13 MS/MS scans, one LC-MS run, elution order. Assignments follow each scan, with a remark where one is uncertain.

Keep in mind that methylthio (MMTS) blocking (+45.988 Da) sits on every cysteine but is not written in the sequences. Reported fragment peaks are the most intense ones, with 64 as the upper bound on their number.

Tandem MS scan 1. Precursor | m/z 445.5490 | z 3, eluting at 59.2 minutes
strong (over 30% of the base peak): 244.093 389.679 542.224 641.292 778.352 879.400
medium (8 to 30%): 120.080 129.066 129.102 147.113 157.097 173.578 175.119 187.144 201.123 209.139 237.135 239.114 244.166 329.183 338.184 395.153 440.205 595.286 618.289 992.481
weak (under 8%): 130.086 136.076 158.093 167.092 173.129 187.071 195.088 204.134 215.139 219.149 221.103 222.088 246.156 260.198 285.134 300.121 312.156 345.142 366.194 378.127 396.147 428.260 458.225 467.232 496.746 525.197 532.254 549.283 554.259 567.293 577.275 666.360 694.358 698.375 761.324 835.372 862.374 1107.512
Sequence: VGADLTHVFCAR (secure)
Modifications: only the fixed ones
Molecular formula: C57H91N17O16S2
Calculated mass: 1333.6271 Da
Precursor mass error: -1.5 ppm
Matched intensity: 79%
Backbone bonds with an ion: 11 of 11
Protein: ATP-dependent (S)-NAD(P)H-hydrate dehydratase (Naxd, Q9CZ42)
Taxon: Mus musculus
Precursor neutral mass: 1333.625 Da
Ions assigned: 120.080 imm(F) | 129.066 GA internal | 129.102 a(2) | 157.097 b(2) | 158.093 y(1)-NH3 | 175.119 y(1) | 187.071 AD internal | 187.144 LT-CO internal | 209.139 HV-CO internal | 215.139 LT internal | 221.103 TH-H2O internal | 237.135 HV internal | 239.114 TH internal | 244.093 GAD internal | 246.156 y(2) | 338.184 THV internal | 378.127 y(3)-NH3 | 389.679 y(6)(2+) | 395.153 y(3) | 440.205 y(7)(2+) | 496.746 y(8)(2+) | 525.197 y(4)-NH3 | 542.224 y(4) | 554.259 y(9)(2+) | 618.289 y(11)(2+) | 641.292 y(5) | 666.360 a(7) | 694.358 b(7) | 761.324 y(6)-NH3 | 778.352 y(6) | 862.374 y(7)-NH3 | 879.400 y(7) | 992.481 y(8) | 1107.512 y(9)

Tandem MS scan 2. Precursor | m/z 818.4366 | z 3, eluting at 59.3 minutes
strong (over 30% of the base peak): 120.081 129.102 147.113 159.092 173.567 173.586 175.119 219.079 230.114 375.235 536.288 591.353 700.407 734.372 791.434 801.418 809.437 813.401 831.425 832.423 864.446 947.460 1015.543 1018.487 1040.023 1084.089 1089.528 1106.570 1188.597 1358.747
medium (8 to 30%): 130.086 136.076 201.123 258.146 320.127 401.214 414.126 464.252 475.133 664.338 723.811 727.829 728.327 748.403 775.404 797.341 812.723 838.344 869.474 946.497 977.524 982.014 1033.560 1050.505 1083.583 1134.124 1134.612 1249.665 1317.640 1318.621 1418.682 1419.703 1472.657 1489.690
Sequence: WTTSQLLQHPFVTVDSNKPVR (probable)
Modifications: none
Molecular formula: C111H173N31O32
Calculated mass: 2452.2863 Da
Precursor mass error: +0.7 ppm
Matched intensity: 21%
Backbone bonds with an ion: 7 of 20
Protein: STE20-like serine/threonine-protein kinase (Slk, O54988)
Taxon: Mus musculus
Precursor neutral mass: 2452.288 Da
Ions assigned: 120.081 imm(F) | 159.092 imm(W) | 175.119 y(1) | 700.407 y(6) | 748.403 y(13)(2+) | 813.401 b(7)-NH3 | 1015.543 y(9) | 1083.583 y(19)(2+) | 1084.089 y(19)(2+) iso1 | 1134.124 y(20)(2+) | 1358.747 y(12)

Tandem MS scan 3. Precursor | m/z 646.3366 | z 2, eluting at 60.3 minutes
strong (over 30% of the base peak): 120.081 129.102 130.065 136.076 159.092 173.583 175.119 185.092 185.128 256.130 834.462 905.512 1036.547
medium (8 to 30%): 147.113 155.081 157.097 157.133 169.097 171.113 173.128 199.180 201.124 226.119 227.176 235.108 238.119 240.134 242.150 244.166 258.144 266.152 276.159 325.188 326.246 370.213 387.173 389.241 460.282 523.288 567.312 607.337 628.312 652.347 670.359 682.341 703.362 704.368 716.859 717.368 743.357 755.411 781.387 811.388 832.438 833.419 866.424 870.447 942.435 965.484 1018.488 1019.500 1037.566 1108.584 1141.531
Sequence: SPAMAGGLFAIEK (secure)
Modifications: none
Molecular formula: C58H94N14O17S
Calculated mass: 1290.6642 Da
Precursor mass error: -4.3 ppm
Matched intensity: 29%
Backbone bonds with an ion: 9 of 12
Protein: N-acetylgalactosaminyltransferase 7 (Galnt7, Q80VA0)
Taxon: Mus musculus
Precursor neutral mass: 1290.659 Da
Ions assigned: 120.081 imm(F) | 129.102 y(1)-H2O | 147.113 y(1) | 157.097 a(2) | 185.092 b(2) | 238.119 b(3)-H2O | 256.130 b(3) | 258.144 y(2)-H2O | 276.159 y(2) | 387.173 b(4) | 389.241 y(3) | 460.282 y(4) | 607.337 y(5) | 834.462 y(8) | 905.512 y(9) | 1036.547 y(10)

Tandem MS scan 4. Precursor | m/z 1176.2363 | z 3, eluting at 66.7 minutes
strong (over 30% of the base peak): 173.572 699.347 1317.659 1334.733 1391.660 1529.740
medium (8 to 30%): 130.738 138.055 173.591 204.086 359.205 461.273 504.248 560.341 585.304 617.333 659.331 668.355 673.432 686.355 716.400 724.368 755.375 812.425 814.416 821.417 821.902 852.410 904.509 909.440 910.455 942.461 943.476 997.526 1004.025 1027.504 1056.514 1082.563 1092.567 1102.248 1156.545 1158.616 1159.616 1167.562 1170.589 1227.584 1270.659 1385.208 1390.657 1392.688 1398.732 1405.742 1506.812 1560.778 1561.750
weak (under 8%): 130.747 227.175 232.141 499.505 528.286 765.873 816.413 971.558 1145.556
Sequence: REDAITQQNTIQNEAATLPDPGTSYLPQDPSR (probable)
Modifications: none
Molecular formula: C148H236N44O56
Calculated mass: 3525.6972 Da
Precursor mass error: -2.9 ppm
Matched intensity: 35%
Backbone bonds with an ion: 14 of 31
Protein: PRKC apoptosis WT1 regulator protein (Pawr, Q925B0)
Taxon: Mus musculus
Precursor neutral mass: 3525.687 Da
Ions assigned: 359.205 y(3) | 585.304 b(5) | 659.331 y(12)(2+) | 668.355 b(6)-H2O | 686.355 b(6) | 699.347 y(6) | 812.425 y(7) | 814.416 b(7) | 821.417 b(14)(2+) | 821.902 y(15)(2+) | 942.461 b(8) | 943.476 y(18)(2+) | 1056.514 b(9) | 1145.556 y(10)-H2O | 1170.589 p-NH3(3+) | 1227.584 y(23)-NH3(2+) | 1270.659 b(11) | 1317.659 y(12) | 1398.732 b(12) | 1529.740 y(14)

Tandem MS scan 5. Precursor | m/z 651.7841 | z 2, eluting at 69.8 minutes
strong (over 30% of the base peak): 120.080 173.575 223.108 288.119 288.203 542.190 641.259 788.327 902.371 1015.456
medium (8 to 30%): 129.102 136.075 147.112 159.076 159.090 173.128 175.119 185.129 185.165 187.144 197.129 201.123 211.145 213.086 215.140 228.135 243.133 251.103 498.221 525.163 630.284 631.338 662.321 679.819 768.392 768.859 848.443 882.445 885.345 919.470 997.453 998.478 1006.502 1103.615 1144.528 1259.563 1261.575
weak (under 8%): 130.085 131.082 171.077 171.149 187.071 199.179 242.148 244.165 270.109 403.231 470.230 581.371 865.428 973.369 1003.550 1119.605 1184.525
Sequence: TGELNFVSCMR (secure)
Modifications: only the fixed ones
Molecular formula: C53H87N15O17S3
Calculated mass: 1301.5566 Da
Precursor mass error: -2.3 ppm
Matched intensity: 40%
Backbone bonds with an ion: 7 of 10
Precursor neutral mass: 1301.554 Da
Ions assigned: 120.080 imm(F) | 131.082 a(2) | 159.076 b(2) | 175.119 y(1) | 270.109 b(3)-H2O | 288.119 b(3) | 498.221 b(5)-NH3 | 525.163 y(4)-NH3 | 542.190 y(4) | 641.259 y(5) | 662.321 b(6) | 788.327 y(6) | 885.345 y(7)-NH3 | 902.371 y(7) | 997.453 y(8)-H2O | 1015.456 y(8)

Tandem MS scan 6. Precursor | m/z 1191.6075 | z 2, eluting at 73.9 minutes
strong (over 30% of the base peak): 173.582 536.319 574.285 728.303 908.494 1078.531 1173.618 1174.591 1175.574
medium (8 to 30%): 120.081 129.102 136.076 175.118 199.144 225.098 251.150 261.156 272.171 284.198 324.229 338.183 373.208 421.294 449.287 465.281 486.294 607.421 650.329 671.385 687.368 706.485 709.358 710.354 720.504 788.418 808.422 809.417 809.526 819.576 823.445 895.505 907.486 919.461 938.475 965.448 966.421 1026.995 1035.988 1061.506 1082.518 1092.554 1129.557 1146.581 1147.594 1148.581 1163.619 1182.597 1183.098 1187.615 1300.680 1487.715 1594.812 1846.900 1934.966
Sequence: VVIHSPYVYEIYMTLPSENK (secure)
Modifications: none
Molecular formula: C111H168N24O32S
Calculated mass: 2381.1977 Da
Precursor mass error: +1.1 ppm
Matched intensity: 35%
Backbone bonds with an ion: 12 of 19
Protein: Acyl-coenzyme A diphosphatase NUDT19 (Nudt19, P11930)
Taxon: Mus musculus
Precursor neutral mass: 2381.200 Da
Ions assigned: 129.102 y(1)-H2O | 136.076 imm(Y) | 199.144 b(2) | 261.156 y(2) | 338.183 IHS internal | 421.294 a(4) | 449.287 b(4) | 536.319 b(5) | 574.285 y(5) | 687.368 y(6) | 788.418 y(7) | 895.505 b(8) | 919.461 y(8) | 1026.995 y(17)-H2O(2+) | 1035.988 y(17)(2+) | 1082.518 y(9) | 1092.554 y(18)(2+) | 1182.597 p-H2O(2+) | 1183.098 p-NH3(2+) | 1187.615 b(10) | 1300.680 b(11) | 1487.715 y(12) | 1594.812 b(13) | 1846.900 y(15)

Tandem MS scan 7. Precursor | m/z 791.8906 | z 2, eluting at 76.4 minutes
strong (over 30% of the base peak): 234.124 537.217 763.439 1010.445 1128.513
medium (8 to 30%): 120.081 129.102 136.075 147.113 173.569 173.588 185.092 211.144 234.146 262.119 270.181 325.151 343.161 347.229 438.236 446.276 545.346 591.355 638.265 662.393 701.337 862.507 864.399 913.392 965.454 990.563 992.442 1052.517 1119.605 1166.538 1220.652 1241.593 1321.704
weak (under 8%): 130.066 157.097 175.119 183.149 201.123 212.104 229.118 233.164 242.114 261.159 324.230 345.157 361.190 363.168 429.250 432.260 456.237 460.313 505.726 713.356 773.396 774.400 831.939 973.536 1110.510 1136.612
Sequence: GVLFGVPGAFTPGCSK (secure)
Modifications: only the fixed ones
Molecular formula: C72H111N17O19S2
Calculated mass: 1581.7684 Da
Precursor mass error: -1.1 ppm
Matched intensity: 32%
Backbone bonds with an ion: 9 of 15
Protein: Peroxiredoxin-5, mitochondrial (Prdx5, P99029)
Taxon: Mus musculus
Precursor neutral mass: 1581.767 Da
Ions assigned: 120.081 imm(F) | 129.102 a(2) | 147.113 y(1) | 157.097 b(2) | 234.146 y(2) | 270.181 b(3) | 505.726 y(10)(2+) | 537.217 y(5) | 638.265 y(6) | 913.392 y(9) | 992.442 y(10)-H2O | 1010.445 y(10) | 1166.538 y(12)

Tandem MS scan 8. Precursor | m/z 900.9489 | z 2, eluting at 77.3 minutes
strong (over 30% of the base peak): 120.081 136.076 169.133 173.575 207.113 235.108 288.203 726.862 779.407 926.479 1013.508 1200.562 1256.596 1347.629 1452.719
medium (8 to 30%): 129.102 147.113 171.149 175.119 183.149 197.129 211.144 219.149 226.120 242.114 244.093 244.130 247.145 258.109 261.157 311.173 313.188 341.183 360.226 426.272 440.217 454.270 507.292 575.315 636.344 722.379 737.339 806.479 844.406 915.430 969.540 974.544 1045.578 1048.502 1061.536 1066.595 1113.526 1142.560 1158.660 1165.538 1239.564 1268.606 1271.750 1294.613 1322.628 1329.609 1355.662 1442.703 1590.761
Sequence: LPSGVFSSDFQEFVNK (probable)
Modifications: none
Molecular formula: C83H121N19O26
Calculated mass: 1799.8730 Da
Precursor mass error: +5.7 ppm
Matched intensity: 26%
Backbone bonds with an ion: 10 of 15
Protein: Dual specificity mitogen-activated protein kinase kinase 2 (Map2k2, Q63932)
Taxon: Mus musculus
Precursor neutral mass: 1799.883 Da
Ions assigned: 120.081 imm(F) | 129.102 y(1)-H2O | 147.113 y(1) | 183.149 a(2) | 211.144 b(2) | 242.114 PSG internal | 244.130 y(2)-NH3 | 261.157 y(2) | 341.183 PSGV internal | 360.226 y(3) | 426.272 a(5) | 454.270 b(5) | 507.292 y(4) | 636.344 y(5) | 844.406 y(15)(2+) | 1113.526 y(9) | 1165.538 b(11) | 1200.562 y(10) | 1294.613 b(12) | 1329.609 y(11)-H2O | 1347.629 y(11) | 1590.761 y(14)
Likely interfering peptide: AYLPVNESFGFTADLR, 2+, precursor 900.45. Ions: 175.119 y(1) | 235.108 b(2) | 288.203 y(2) | 575.315 y(5) | 779.407 y(7) | 926.479 y(8) | 1013.508 y(9) | 1142.560 y(10) | 1256.596 y(11) | 1355.662 y(12) | 1452.719 y(13)

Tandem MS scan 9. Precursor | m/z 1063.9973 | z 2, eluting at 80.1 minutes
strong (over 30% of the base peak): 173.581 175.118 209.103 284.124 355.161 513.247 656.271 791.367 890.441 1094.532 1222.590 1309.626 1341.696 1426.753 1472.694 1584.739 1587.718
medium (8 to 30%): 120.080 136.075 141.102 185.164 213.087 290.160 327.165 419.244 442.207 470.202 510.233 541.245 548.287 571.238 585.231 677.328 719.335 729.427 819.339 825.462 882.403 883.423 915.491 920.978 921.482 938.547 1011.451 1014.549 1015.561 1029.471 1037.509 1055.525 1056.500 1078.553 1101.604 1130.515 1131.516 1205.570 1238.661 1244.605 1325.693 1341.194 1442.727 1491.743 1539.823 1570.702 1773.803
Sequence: LVDESPENLTFYSENVDR (probable)
Modifications: none
Molecular formula: C92H139N23O35
Calculated mass: 2125.9804 Da
Precursor mass error: -0.2 ppm
Matched intensity: 10%
Backbone bonds with an ion: 5 of 17
Protein: Odorant-binding protein 1a (Obp1a, Q9D3H2)
Taxon: Mus musculus
Precursor neutral mass: 2125.980 Da
Ions assigned: 120.080 imm(F) | 136.075 imm(Y) | 175.118 y(1) | 185.164 a(2) | 719.335 y(6) | 882.403 y(7) | 1011.451 y(8)-H2O | 1029.471 y(8) | 1130.515 y(9) | 1131.516 y(9) iso1
Likely interfering peptide: APDAWDYSQGFVNEEMIR, 2+, precursor 1064.47. Ions: 284.124 b(3) | 355.161 b(4) | 419.244 y(3) | 541.245 b(5) | 548.287 y(4) | 656.271 b(6) | 677.328 y(5) | 819.339 b(7) | 890.441 y(7) | 1037.509 y(8) | 1094.532 y(9) | 1222.590 y(10) | 1309.626 y(11) | 1472.694 y(12) | 1587.718 y(13) | 1773.803 y(14)

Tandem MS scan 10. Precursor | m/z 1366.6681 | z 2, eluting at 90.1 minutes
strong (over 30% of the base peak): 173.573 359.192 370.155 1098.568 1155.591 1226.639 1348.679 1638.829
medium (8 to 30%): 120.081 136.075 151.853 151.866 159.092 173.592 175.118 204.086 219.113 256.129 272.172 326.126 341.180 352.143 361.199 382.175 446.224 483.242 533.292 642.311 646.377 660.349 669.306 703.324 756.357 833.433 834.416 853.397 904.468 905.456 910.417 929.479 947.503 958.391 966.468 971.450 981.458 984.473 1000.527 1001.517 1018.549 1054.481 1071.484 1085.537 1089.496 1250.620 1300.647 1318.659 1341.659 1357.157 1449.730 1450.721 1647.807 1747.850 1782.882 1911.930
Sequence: FAYAPSALEGSPSLDAGPPPFGLEWR (secure)
Modifications: none
Molecular formula: C128H182N30O37
Calculated mass: 2731.3282 Da
Precursor mass error: -2.4 ppm
Matched intensity: 30%
Backbone bonds with an ion: 14 of 25
Protein: Tapasin (Tapbp, Q9R233)
Taxon: Mus musculus
Precursor neutral mass: 2731.322 Da
Ions assigned: 120.081 imm(F) | 136.075 imm(Y) | 159.092 imm(W) | 175.118 y(1) | 219.113 b(2) | 256.129 APS internal | 361.199 y(2) | 382.175 b(3) | 660.349 y(5) | 904.468 y(7) | 1001.517 y(8) | 1098.568 y(9) | 1155.591 y(10) | 1226.639 y(11) | 1341.659 y(12) | 1638.829 y(15) | 1782.882 y(17) | 1911.930 y(18)

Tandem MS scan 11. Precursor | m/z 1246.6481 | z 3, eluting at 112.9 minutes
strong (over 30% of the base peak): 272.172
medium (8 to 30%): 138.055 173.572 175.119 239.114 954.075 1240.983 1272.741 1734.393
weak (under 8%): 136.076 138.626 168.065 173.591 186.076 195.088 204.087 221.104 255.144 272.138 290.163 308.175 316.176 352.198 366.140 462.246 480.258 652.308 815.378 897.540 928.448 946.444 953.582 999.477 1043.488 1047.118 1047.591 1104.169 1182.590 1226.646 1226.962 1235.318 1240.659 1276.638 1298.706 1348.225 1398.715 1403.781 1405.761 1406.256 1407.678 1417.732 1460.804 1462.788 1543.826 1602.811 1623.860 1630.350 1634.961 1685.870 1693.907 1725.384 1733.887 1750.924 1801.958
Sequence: HTIQGDYIDTMEEIADLVGVRPNILPLVFTDPR (probable)
Modifications: none
Molecular formula: C167H265N43O52S
Calculated mass: 3736.9134 Da
Precursor mass error: +2.4 ppm
Matched intensity: 61%
Backbone bonds with an ion: 10 of 32
Protein: Flavin-containing monooxygenase 5 (Fmo5, P97872)
Taxon: Mus musculus
Precursor neutral mass: 3736.922 Da
Ions assigned: 136.076 imm(Y) | 175.119 y(1) | 221.104 b(2)-H2O | 239.114 b(2) | 255.144 y(2)-NH3 | 272.172 y(2) | 352.198 b(3) | 462.246 b(4)-H2O | 480.258 b(4) | 652.308 b(6) | 815.378 b(7) | 928.448 b(8) | 953.582 y(17)(2+) | 954.075 y(17)(2+) iso1 | 1043.488 b(9) | 1240.659 p-H2O(3+) | 1240.983 p-NH3(3+) | 1348.225 y(24)(2+) | 1405.761 y(25)(2+) | 1406.256 y(25)(2+) iso1 | 1543.826 y(27)(2+) | 1725.384 b(31)-NH3(2+) | 1733.887 b(31)(2+) | 1734.393 b(31)(2+) iso1

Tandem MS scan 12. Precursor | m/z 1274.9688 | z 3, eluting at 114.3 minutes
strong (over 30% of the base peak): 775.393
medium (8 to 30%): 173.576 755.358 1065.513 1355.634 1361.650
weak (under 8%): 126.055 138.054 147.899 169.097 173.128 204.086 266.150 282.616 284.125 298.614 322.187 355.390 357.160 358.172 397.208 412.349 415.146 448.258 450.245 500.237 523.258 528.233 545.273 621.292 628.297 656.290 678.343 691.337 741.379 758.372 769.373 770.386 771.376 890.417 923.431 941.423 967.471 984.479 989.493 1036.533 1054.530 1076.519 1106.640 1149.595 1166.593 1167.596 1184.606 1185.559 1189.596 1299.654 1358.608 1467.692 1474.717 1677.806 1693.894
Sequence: SLVNMPADGVTVDPALLPPACLGALGDLSVDPPMQFR (probable)
Modifications: only the fixed ones
Molecular formula: C168H272N42O51S4
Calculated mass: 3821.8864 Da
Precursor mass error: -0.5 ppm
Matched intensity: 57%
Backbone bonds with an ion: 14 of 36
Protein: Lipopolysaccharide-responsive and beige-like anchor protein (Lrba, Q9ESE1)
Taxon: Mus musculus
Precursor neutral mass: 3821.885 Da
Ions assigned: 169.097 PA internal | 173.128 a(2) | 266.150 PPA internal | 284.125 PAD internal | 322.187 y(2) | 357.160 PMQ internal | 397.208 b(4)-NH3 | 415.146 PPAC internal | 450.245 y(3) | 528.233 PPACL internal | 545.273 b(5) | 678.343 y(5) | 758.372 y(6)-NH3 | 775.393 y(6) | 890.417 y(7) | 984.479 b(10) | 989.493 y(8) | 1065.513 y(20)(2+) | 1076.519 y(9) | 1166.593 b(12)-H2O | 1167.596 b(12)-H2O iso1 | 1184.606 b(12) | 1189.596 y(10) | 1361.650 y(12) | 1474.717 y(13) | 1693.894 b(17)

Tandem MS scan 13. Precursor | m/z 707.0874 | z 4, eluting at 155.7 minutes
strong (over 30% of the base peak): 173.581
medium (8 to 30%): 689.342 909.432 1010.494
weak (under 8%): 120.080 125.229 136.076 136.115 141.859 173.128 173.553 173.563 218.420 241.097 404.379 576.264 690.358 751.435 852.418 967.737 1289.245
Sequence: VTFYVLENGQCSLTTITGYLQEDGK (uncertain)
Precursor neutral mass: 2824.320 Da
Ions assigned: 120.080 imm(F) | 136.076 imm(Y) | 173.128 a(2) | 576.264 y(5) | 689.342 y(6) | 852.418 y(7) | 909.432 y(8) | 1010.494 y(9)

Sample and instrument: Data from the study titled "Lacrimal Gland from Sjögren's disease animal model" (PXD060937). Sample: Mus musculus. Recorded for this sample: material: lacrimal gland; strain: BALB/c; health: healthy control; time: 38 weeks of age; extract: urea lysate, S-Trap tryptic digest. Cleaved with trypsin. The mass spectrometer used was Orbitrap Fusion ETD, with HCD as the fragmentation method.